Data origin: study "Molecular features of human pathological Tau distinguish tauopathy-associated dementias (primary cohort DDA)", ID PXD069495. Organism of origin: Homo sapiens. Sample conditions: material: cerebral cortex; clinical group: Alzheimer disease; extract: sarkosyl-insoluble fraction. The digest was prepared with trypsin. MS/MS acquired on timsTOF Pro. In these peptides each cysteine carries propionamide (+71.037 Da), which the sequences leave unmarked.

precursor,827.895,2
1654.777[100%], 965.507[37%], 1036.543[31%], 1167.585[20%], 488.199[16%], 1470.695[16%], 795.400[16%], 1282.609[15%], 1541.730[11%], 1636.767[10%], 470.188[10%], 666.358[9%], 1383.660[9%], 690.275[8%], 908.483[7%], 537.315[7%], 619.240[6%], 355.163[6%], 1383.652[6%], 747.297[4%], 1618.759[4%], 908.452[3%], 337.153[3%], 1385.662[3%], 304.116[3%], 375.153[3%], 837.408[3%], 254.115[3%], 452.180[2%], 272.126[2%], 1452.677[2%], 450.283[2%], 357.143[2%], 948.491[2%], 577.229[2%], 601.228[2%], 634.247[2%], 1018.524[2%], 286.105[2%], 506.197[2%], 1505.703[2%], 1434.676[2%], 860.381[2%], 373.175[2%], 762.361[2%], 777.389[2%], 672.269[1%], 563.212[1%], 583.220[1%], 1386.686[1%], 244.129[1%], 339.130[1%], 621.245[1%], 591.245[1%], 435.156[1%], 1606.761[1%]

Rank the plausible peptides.
(+42.01)-AASTDMAGLEESFRK
Probability: 99%

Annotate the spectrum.
ion	m/z
p	1654.777
y8	965.507
y9	1036.543
y10	1167.585
b5	488.199
y13	1470.695
y6	795.400
y11	1282.609
y14	1541.730
b5-H2O	470.188
y5	666.358
y12	1383.660
b7	690.275
y7	908.483
y4	537.315
b6	619.240
b4-H2O	355.163
b8	747.297
int(STD)	304.116
int(ASTD)	375.153
b3-H2O	254.115
b3	272.126
y13-H2O	1452.677
y3	450.283
b6-H2O	601.228
y9-H2O	1018.524
int(STD-H2O)	286.105
b9	860.381
b4	373.175
y14-H2O^2+	762.361
y6-H2O	777.389
b7-H2O	672.269
a3	244.129
a6	591.245
int(STDM)	435.156